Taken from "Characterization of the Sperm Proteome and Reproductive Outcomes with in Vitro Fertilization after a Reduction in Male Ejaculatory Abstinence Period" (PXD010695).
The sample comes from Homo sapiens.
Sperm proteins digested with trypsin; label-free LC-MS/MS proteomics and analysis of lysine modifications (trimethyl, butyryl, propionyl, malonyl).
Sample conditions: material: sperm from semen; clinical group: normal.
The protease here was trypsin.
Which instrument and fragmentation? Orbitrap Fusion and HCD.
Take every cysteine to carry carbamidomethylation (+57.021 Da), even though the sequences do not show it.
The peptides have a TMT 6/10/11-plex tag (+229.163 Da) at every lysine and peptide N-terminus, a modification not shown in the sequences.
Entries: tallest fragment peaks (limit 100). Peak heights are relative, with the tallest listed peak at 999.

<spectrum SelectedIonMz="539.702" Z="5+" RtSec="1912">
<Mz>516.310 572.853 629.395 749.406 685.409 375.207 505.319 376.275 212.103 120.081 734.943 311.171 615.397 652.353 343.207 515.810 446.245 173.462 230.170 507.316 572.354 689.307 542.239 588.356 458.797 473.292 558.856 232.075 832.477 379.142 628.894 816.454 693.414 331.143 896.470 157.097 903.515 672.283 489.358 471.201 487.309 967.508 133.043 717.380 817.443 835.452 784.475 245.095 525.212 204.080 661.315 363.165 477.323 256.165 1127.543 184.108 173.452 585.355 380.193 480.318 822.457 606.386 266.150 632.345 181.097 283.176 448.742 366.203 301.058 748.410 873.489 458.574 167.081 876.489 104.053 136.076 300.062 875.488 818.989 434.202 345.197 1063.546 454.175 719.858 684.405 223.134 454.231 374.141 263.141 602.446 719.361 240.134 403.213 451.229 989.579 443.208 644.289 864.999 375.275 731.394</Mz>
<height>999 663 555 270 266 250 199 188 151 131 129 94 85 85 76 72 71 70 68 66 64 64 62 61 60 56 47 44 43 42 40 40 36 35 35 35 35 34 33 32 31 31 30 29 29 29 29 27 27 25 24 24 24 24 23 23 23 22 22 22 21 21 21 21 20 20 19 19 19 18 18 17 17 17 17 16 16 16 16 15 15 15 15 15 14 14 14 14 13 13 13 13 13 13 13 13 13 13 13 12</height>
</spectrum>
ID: DTIKDLLPNVCAFPM[Oxidation]EK (confidence 99%)
Mods: oxidation on M15
Formula: C112[13C]12H203N24[15N]3O34S2
Calculated mass: 2693.4741 Da
Intensity explained: 78%
Backbone bonds with an ion: 14 of 16
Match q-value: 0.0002
Protein match: Kunitz-type protease inhibitor 3 (SPINT3, P49223)
Organism: Homo sapiens
Stretches of unproven order: I3-K4, P8-N9
Peak annotations:
- 376.275: y1
- 505.319: y2
- 652.353: y3
- 749.406: y4
- 375.207: y4++
- 896.470: y5
- 448.742: y5++
- 967.508: y6
- 1127.543: y7
- 719.361: y10++
- 345.197: b1
- 446.245: b2
- 458.797: b4++
- 516.310: b5++
- 572.853: b6++
- 629.395: b7++
- 734.943: b9++
- 784.475: b10++
- 487.309: y2-H2O
- 588.356: y3-CH4SO
- 685.409: y4-CH4SO
- 731.394: y4-H2O
- 343.207: y4-CH4SO++
- 366.203: y4-H2O++
- 832.477: y5-CH4SO
- 903.515: y6-CH4SO
- 1063.546: y7-CH4SO
- 184.108: int. PN-CO
- 204.080: int. CA-CO
- 212.103: int. PN
- 232.075: int. CA
- 245.095: int. PM[Oxidation]
- 311.171: int. PNV
- 331.143: int. VCA
- 374.141: int. PM[Oxidation]E
- 379.142: int. CAF
- 471.201: int. PNVC
- 473.292: int. KD
- 542.239: int. PNVCA
- 689.307: int. PNVCAF
- 104.053: Imm-M
- 120.081: Imm-F
- 133.043: Imm-C(cam)
- 230.170: whole tag
- 719.858: y10++ M+1